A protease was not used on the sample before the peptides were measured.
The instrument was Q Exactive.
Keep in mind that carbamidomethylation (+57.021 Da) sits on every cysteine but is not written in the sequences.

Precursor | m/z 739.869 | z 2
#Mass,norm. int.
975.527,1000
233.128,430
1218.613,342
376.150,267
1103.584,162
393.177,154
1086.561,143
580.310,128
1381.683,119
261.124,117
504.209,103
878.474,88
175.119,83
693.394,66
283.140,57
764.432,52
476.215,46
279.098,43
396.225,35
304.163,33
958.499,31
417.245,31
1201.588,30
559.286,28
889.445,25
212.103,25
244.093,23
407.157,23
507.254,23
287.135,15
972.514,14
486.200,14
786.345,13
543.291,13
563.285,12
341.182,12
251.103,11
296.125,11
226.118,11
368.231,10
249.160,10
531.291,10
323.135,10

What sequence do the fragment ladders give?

With a charge of 2+, the precursor at m/z 739.869 amounts to 1477.723 Da as a neutral molecule.

Starting from water plus a proton (19.018), the y series reads from the C-terminus:
y1 175.119: +156.101 = R
y2 304.163: +129.044 = E
y3 417.245: +113.082 = L/I
y4 580.310: +163.065 = Y
y5 693.394: +113.084 = L/I
y6 764.432: +71.038 = A
y7 878.474: +114.042 = N
y8 975.527: +97.053 = P
y9 1103.584: +128.057 = Q
y10 1218.613: +115.029 = D
y11 1381.683: +163.070 = Y
Step from the last y ion to MH+: 97.05 = P

b series, N-terminal residue first, counted from a proton (1.007):
b2 261.124: +260.117 = tentatively L/I + M(+15.99), or P + Y, order unknown
b3 376.150: +115.026 = D
b4 504.209: +128.059 = Q
b? 786.345: +282.136 = a stretch that the mass alone does not identify

Answer: the peptide is PYDQPNAIYIER, with calculated mass 1477.720 Da. Telling L from I takes more than these masses.

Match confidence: very strong
Peak annotations: 175.119: y1; 304.163: y2; 417.245: y3; 580.310: y4; 693.394: y5; 764.432: y6; 878.474: y7; 975.527: y8; 1103.584: y9; 1218.613: y10; 1381.683: y11; 261.124: b2; 376.150: b3; 504.209: b4; 786.345: b7; 287.135: y2-NH3; 563.285: y4-NH3; 958.499: y8-NH3; 1086.561: y9-NH3; 543.291: y9-H2O++; 1201.588: y10-NH3; 486.200: b4-H2O; 233.128: a2; 476.215: a4; 212.103: internal-PN; 226.118: internal-QP; 244.093: internal-DQ; 251.103: internal-YD-CO; 279.098: internal-YD; 283.140: internal-PNA; 396.225: internal-PNAI; 407.157: internal-YDQ; 559.286: internal-PNAIY